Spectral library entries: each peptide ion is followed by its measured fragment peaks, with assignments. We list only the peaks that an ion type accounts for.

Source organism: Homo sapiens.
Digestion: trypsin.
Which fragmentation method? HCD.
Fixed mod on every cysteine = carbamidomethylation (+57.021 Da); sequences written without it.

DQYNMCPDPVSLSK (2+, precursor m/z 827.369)
101.071	0.07 [imm(Q)]
104.053	0.02 [imm(M)]
129.102	0.25 [y1-18]
130.086	0.13 [y1-17]
133.044	0.03 [imm(C(cam))]
136.076	0.33 [imm(Y)]
147.112	0.17 [y1]
169.134	0.04 [PV-28 internal]
173.128	0.03 [SL-28 internal]
183.113	0.04 [SL-18 internal]
197.129	0.02 [PV internal]
201.124	0.02 [SL internal]
213.087	0.04 [PD internal]
216.098	0.08 [a2]
216.133	0.03 [y2-18]
218.096	0.03 [NM-28 internal]
226.081	0.13 [b2-18]
227.065	0.18 [b2-17]
234.144	0.18 [y2]
244.092	1.00 [b2]
246.090	0.02 [NM internal]
278.113	0.19 [YN internal]
284.160	0.04 [PVS internal]
292.077	0.03 [MC internal]
292.129	0.03 [QY internal]
310.138	0.02 [PDP internal]
347.231	0.07 [y3]
373.117	0.03 [CPD internal]
389.145	0.10 [b3-18]
406.123	0.03 [NMC internal]
407.154	0.13 [b3]
409.153	0.13 [YNM internal]
409.209	0.08 [PDPV internal]
434.260	0.31 [y4]
504.170	0.12 [b4-17]
521.198	0.15 [b4]
612.373	0.03 [y6-18]
630.381	0.84 [y6]
635.218	0.03 [b5-17]
652.238	0.22 [b5]
745.406	0.03 [y7]
795.239	0.04 [b6-17]
812.267	0.02 [b6]
842.460	0.88 [y8]
985.464	0.05 [y9-17]
1002.490	0.41 [y9]
1133.533	0.19 [y10]
1230.549	0.03 [y11-17]
1410.625	0.04 [y12]
1411.616	0.04 [y12 M+1]
Conf.: firm

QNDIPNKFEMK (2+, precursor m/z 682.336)
120.081	0.02 [imm(F)]
129.102	0.17 [y1-18]
130.086	0.11 [y1-17]
147.113	0.17 [y1]
184.109	0.02 [PN-28 internal]
212.103	0.10 [PN internal]
215.117	0.02 [a2]
225.098	0.13 [b2-18]
226.082	0.24 [b2-17]
230.078	0.05 [ND internal]
243.109	0.06 [b2]
243.147	0.02 [NK internal]
249.123	0.02 [FE-28 internal]
260.142	0.03 [y2-18]
277.117	0.03 [FE internal]
278.152	0.30 [y2]
340.125	0.51 [b3-18]
341.106	0.35 [b3-17]
343.158	0.02 [NDI internal]
358.134	0.21 [b3]
389.187	0.09 [y3-18]
407.198	0.06 [y3]
438.223	0.01 [y7-18^2]
447.231	0.13 [y7^2]
453.209	0.24 [b4-18]
470.244	0.02 [b8-18^2]
471.220	0.02 [b4]
487.266	0.17 [PNKF internal]
503.772	0.02 [y8^2]
536.249	0.02 [y4-18]
554.264	0.15 [y4]
600.277	0.02 [b10-18^2]
616.309	0.20 [PNKFE internal]
664.312	0.05 [b6-18]
673.332	0.18 [precursor-18^2]
673.831	0.22 [precursor-17^2]
747.348	0.24 [PNKFEM internal]
796.399	0.06 [y6]
875.441	0.08 [y7-18]
876.439	0.09 [y7-17]
893.454	1.00 [y7]
1006.542	0.07 [y8]
1068.507	0.05 [b9-18]
1069.504	0.06 [b9-17]
1121.565	0.09 [y9]
Conf.: firm

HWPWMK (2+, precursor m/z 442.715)
104.053	0.18 [imm(M)]
110.071	1.00 [imm(H)]
129.102	0.29 [y1-18]
130.086	0.29 [y1-17]
147.113	0.34 [y1]
159.091	0.21 [imm(W)]
256.144	0.11 [WP-28 internal]
260.142	0.03 [y2-18]
278.153	0.20 [y2]
284.139	0.31 [WP internal]
296.150	0.56 [a2]
304.142	0.04 [b4^2]
306.134	0.02 [b2-18]
324.145	0.69 [b2]
415.179	0.08 [PWM internal]
421.198	0.03 [b3]
464.232	0.08 [y3]
470.218	0.06 [WPW internal]
561.284	0.29 [y4]
579.282	0.04 [a4]
601.256	0.01 [WPWM internal]
607.277	0.09 [b4]
710.322	0.02 [a5]
738.318	0.02 [b5]
747.363	0.12 [y5]
Conf.: good